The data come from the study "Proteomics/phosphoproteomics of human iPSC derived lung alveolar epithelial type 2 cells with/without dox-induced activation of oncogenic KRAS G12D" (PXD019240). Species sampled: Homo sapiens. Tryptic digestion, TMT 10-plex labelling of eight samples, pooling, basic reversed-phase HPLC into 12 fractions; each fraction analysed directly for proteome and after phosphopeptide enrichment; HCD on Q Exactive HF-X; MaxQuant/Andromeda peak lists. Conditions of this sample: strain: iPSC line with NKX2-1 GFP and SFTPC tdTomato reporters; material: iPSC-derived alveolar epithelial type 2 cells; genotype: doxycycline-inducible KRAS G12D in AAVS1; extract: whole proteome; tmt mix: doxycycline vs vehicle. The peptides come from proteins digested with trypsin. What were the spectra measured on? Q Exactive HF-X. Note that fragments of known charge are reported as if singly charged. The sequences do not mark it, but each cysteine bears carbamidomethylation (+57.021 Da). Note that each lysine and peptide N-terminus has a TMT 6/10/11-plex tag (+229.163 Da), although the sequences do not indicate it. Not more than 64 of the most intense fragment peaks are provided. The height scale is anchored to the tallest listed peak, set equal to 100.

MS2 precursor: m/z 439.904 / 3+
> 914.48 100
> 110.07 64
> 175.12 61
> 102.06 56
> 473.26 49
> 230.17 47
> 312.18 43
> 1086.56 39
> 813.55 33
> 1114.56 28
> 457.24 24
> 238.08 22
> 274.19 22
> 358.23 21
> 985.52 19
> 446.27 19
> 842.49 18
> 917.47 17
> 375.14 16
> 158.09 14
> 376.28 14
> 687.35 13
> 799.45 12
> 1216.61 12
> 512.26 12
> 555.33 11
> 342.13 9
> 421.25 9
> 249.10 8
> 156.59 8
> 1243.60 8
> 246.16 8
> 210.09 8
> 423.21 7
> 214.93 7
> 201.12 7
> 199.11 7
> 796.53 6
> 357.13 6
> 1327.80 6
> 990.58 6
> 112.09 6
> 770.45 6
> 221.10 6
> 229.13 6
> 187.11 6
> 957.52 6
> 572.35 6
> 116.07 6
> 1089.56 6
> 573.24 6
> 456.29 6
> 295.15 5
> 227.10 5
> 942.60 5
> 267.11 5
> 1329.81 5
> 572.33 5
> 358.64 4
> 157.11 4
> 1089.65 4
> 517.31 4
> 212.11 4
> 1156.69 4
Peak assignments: y1+ = 175.12, y2+ = 246.16, y4+ = 446.27, y5+ = 517.31, b1+ = 358.23, b2+ = 473.26, b3+ = 572.33, b4+ = 687.35, y1-H2O+ = 157.11, y1-NH3+ = 158.09, y2-NH3+ = 229.13, immonium R-NH3 = 112.09, whole tag = 230.17
Putative IDs:
#1 QDVDNASLAR | almost certain, 99%
Molecular formula: C51[13C]4H93N16[15N]O20 | Bonds covered: 8 of 9 | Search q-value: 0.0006 | Precursor neutral mass: 1316.690 Da